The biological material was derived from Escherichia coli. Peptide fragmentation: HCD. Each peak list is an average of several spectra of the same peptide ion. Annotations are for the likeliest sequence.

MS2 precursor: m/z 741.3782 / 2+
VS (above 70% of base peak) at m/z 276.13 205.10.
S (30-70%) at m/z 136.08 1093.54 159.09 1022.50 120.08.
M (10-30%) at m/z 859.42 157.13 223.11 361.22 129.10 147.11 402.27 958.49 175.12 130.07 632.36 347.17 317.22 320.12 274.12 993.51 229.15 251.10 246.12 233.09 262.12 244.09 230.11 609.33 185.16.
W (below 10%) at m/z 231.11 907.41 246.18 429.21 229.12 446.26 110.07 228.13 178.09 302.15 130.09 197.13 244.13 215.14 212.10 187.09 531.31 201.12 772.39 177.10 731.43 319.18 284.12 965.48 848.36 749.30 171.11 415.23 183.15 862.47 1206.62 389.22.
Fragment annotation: 147.11 y1 +K | 246.18 y2 +V | 402.27 y4 +GV | 531.31 y5 +E | 632.36 y6 +T | 731.43 y7 +V | 862.47 y8 +M | 965.48 y9 +C | 1022.50 y10 +G | 1093.54 y11 +A | 1206.62 y12 +I | 205.10 b2 +FG | 276.13 b3 +A | 389.22 b4 +I | 129.10 y1-H2O | 130.09 y1-NH3 | 229.15 y2-NH3 | 187.09 b2-H2O | 177.10 a2 | 361.22 a4 | 201.12 internal-VT | 231.11 internal-MV | 120.08 immonium F
Top hit: FGAIAGCMVTEGVVK [almost certain]
Modifications: none
Chemical formula: C65H108N16O19S2
Calculated monoisotopic mass: 1480.7418 Da
Cleavages seen: 12 of 14
Protein: Translation initiation factor IF-2 (infB, P0A705)